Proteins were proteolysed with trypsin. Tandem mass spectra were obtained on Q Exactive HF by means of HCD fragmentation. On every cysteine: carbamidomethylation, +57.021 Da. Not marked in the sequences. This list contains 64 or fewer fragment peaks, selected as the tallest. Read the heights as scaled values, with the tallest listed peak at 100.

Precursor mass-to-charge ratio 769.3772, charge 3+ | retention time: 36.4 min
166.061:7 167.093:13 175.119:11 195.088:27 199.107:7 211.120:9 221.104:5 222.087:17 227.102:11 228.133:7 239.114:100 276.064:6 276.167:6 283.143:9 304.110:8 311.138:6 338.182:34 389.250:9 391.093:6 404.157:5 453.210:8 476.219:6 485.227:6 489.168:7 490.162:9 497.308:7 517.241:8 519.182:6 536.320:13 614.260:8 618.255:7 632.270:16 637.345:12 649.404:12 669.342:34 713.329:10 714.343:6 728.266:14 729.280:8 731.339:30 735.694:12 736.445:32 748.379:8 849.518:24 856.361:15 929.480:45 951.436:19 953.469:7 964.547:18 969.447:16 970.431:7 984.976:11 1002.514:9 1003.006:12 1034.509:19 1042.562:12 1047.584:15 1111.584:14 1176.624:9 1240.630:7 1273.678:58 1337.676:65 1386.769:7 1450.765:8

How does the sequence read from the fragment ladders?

The precursor at m/z 769.3772 with charge 3+ has a neutral mass of 2305.110 Da.

Beginning at water plus a proton (19.018), read the y ions from the C-terminus:
y1 175.119: +156.101 = R
y2 276.167: +101.048 = T
y3 389.250: +113.083 = L/I
y4 536.320: +147.070 = F
y5 649.404: +113.084 = L/I
y7 849.518: +200.114 = possibly L/I + S, or T + V (order not shown)
y8 964.547: +115.029 = D
y9 1111.584: +147.037 = M(+15.99)
y10 1240.630: +129.046 = E
y11 1337.676: +97.046 = P
y12 1450.765: +113.089 = L/I
End of the y ladder to MH+: 855.35 = unidentified residues

b series, N-terminal end first, starting from the mass of a proton (1.007):
b2 239.114: +238.107 = possibly H + T (order not shown)
b3 338.182: +99.068 = V
b4 453.210: +115.028 = D
b6 728.266: +275.056 = possibly C(+57.02) + D (order not shown)
b7 856.361: +128.095 = K
b8 969.447: +113.086 = L/I

From these steps alone: <gap 238.107>VD<gap 275.056>KLPEM(ox)D<gap 200.114>LFLTR. Any L could be I.

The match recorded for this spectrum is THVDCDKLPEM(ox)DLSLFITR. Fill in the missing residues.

The gap of 238.107 is TH, calculated 238.107.
The gap of 275.056 is C(cam)D, calculated 275.058.
The gap of 200.114 is LS, calculated 200.116.
Its calculated mass is 2305.108 Da, and the precursor gives 2305.110.

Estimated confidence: confident
Peak identities:
* 175.119 = y_1
* 199.107 = PE-CO internal
* 211.120 = a_2
* 221.104 = b_2-H2O
* 227.102 = PE internal
* 239.114 = b_2
* 276.064 = DC internal
* 276.167 = y_2
* 338.182 = b_3
* 389.250 = y_3
* 391.093 = DCD internal
* 453.210 = b_4
* 476.219 = b_8-H2O²⁺
* 485.227 = b_8²⁺
* 489.168 = PEM(ox)D internal
* 490.162 = VDCD internal
* 517.241 = CDKL internal
* 536.320 = y_4
* 637.345 = y_11-CH4SO²⁺
* 649.404 = y_5
* 669.342 = y_11²⁺
* 728.266 = b_6
* 735.694 = y_18³⁺
* 849.518 = y_7
* 856.361 = b_7
* 951.436 = b_8-H2O
* 964.547 = y_8
* 969.447 = b_8
* 984.976 = y_16²⁺
* 1002.514 = y_17-CH4SO²⁺
* 1034.509 = y_17²⁺
* 1047.584 = y_9-CH4SO
* 1111.584 = y_9
* 1176.624 = y_10-CH4SO
* 1240.630 = y_10
* 1273.678 = y_11-CH4SO
* 1337.676 = y_11
* 1386.769 = y_12-CH4SO
* 1450.765 = y_12